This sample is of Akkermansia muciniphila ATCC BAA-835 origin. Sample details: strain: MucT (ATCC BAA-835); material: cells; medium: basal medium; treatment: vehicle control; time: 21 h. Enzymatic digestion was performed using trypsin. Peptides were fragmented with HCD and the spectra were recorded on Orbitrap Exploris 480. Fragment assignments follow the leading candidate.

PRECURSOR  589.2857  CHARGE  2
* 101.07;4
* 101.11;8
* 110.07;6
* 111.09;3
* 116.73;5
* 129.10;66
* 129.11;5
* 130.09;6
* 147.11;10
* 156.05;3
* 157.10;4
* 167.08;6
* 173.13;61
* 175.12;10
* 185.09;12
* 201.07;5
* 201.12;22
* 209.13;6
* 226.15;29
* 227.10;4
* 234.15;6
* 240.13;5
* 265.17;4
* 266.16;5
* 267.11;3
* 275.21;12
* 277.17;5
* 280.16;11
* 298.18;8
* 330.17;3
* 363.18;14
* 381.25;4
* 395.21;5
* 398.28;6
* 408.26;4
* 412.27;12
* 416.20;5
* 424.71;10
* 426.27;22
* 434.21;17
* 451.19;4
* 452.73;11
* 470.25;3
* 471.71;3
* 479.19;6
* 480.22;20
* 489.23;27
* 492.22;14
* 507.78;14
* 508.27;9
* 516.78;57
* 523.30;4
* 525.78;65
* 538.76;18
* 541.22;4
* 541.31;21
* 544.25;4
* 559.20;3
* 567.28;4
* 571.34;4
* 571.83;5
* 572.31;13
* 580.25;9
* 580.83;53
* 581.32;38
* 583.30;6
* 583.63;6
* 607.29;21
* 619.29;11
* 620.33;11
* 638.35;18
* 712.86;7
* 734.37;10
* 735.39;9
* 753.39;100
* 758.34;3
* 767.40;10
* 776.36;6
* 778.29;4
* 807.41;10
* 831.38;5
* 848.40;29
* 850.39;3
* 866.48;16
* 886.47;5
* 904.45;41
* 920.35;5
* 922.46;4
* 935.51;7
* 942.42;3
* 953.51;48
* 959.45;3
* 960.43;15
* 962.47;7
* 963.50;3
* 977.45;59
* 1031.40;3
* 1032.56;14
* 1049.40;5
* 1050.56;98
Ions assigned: y1 175.12, y3 363.18, y4 492.22, y5 620.33, y6 734.37, y7 848.40, y7(2+) 424.71, y8 977.45, y8(2+) 489.23, y9(2+) 538.76, b2 201.12, b3 330.17, y7-NH3 831.38, y7-NH3(2+) 416.20, y8-H2O 959.45, y8-NH3 960.43, y8-H2O(2+) 480.22, b5-NH3 541.22, a2 173.13, Imm-K 101.11, Imm-R 129.11
Sequence: TVENNKEGMR 99%
Mods: none
Chemical formula: C46H80N16O18S
Monoisotopic mass: 1176.5557 Da
Precursor mass error: +1.0 ppm
Matched intensity: 24%
Cleavages seen: 8 of 9
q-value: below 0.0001
Observed mass: 1176.557 Da
Likely co-fragmented peptide: KPSIPDEHKK, charge 2, m/z 589.83; its peaks: y1 147.11, b2 226.15, y2 275.21, y3 412.27, b4 426.27, y4 541.31, b6 638.35, y6 753.39, b7 767.40, y7 866.48, b8 904.45, y8 953.51, y9 1050.56